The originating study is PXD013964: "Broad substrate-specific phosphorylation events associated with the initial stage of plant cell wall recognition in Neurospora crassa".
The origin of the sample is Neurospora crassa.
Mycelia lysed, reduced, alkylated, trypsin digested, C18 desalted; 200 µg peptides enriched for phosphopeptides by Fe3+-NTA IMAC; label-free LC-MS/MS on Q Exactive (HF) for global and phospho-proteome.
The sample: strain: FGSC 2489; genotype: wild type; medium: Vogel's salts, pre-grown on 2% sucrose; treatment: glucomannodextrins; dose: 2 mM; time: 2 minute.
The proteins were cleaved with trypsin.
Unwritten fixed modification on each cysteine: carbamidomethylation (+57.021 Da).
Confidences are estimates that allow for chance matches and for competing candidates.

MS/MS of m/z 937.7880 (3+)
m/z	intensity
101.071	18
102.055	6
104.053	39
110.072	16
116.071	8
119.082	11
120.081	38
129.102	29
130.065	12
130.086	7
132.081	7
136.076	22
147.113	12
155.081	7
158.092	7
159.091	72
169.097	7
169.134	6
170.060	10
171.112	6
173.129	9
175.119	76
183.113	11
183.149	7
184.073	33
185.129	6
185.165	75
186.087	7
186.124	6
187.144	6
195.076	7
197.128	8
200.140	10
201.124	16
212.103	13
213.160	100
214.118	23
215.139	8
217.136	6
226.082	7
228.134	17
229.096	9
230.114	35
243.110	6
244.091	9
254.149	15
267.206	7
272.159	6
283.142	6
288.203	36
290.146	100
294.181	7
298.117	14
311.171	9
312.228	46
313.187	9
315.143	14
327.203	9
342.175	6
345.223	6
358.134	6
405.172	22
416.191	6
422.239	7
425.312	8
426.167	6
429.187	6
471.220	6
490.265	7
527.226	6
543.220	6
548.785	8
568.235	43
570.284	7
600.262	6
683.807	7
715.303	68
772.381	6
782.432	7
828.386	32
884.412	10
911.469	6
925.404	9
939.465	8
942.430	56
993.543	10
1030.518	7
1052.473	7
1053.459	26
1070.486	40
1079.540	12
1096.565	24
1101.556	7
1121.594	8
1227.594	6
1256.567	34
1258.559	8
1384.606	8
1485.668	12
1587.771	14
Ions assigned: 101.071 immonium Q; 102.055 immonium E; 104.053 immonium M; 120.081 immonium F; 136.076 immonium Y; 158.092 y1-NH3; 159.091 immonium W; 173.129 int VT-CO; 175.119 y1; 183.113 int VT-H2O; 185.165 a2; 186.087 int QG; 200.140 int LN-CO; 201.124 int VT; 212.103 int TQ-H2O; 213.160 b2; 226.082 int NE-H2O; 228.134 int LN; 230.114 int TQ; 243.110 int QN; 244.091 int NE; 290.146 y2; 312.228 b3; 315.143 int QW; 327.203 int VLN; 342.175 int LNN; 358.134 int NNE; 405.172 y3; 416.191 int TQW; 425.312 b4; 426.167 int FYD; 429.187 int WQN; 471.220 int LNNE; 568.235 y4; 683.807 y10-H2O++; 715.303 y5; 782.432 b7; 828.386 y6; 911.469 b8; 925.404 y7-NH3; 942.430 y7; 1052.473 y8-H2O; 1053.459 y8-NH3; 1070.486 y8; 1079.540 b10-NH3; 1096.565 b10; 1227.594 b11; 1256.567 y9; 1485.668 y11
Candidates, best first:
1. VIVLNNEEQGMVTQWQNLFYDDR	very strong
Calculated monoisotopic mass: 2810.3334 Da; Intensity explained: 71%; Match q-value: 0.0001; Source protein: Acetolactate synthase (NCU07982, V5INN6); Neutral mass: 2810.342 Da